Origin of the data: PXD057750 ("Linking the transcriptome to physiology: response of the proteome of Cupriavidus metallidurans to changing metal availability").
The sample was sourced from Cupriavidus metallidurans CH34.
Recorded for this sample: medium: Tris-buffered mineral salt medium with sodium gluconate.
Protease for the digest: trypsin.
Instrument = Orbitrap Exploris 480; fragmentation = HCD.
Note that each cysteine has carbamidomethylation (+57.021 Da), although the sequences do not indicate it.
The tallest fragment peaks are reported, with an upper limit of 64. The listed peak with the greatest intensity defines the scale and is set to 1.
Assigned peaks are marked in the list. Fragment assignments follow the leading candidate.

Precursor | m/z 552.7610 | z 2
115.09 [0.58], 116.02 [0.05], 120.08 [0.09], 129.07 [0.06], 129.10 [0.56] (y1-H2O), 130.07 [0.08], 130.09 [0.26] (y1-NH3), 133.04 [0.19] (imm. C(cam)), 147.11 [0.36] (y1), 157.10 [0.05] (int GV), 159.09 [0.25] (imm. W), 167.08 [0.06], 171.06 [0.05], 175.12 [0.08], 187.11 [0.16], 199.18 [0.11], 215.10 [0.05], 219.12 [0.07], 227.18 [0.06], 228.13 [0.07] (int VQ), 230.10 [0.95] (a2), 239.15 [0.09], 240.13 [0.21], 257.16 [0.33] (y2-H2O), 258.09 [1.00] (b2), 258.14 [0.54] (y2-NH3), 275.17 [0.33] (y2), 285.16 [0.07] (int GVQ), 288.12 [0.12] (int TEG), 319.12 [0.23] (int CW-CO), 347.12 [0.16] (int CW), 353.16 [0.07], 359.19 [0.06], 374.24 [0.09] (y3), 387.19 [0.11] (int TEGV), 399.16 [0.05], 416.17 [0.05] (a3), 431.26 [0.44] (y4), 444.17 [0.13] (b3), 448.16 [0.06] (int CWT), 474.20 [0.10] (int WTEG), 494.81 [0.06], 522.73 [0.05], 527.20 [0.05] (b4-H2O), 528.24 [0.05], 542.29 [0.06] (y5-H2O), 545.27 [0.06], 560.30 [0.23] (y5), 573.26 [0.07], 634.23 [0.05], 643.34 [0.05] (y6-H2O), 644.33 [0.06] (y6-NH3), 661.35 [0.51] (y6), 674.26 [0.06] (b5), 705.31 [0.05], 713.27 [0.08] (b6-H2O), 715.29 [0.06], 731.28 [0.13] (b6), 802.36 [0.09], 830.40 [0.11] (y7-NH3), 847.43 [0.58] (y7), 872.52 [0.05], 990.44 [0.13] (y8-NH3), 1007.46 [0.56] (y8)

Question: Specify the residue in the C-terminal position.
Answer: Lysine, i.e. K.

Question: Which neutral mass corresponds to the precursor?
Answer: The expression (m/z − 1.00728) × 2 evaluates to 1103.507 Da.

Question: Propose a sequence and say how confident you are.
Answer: PCWTEGVQK - high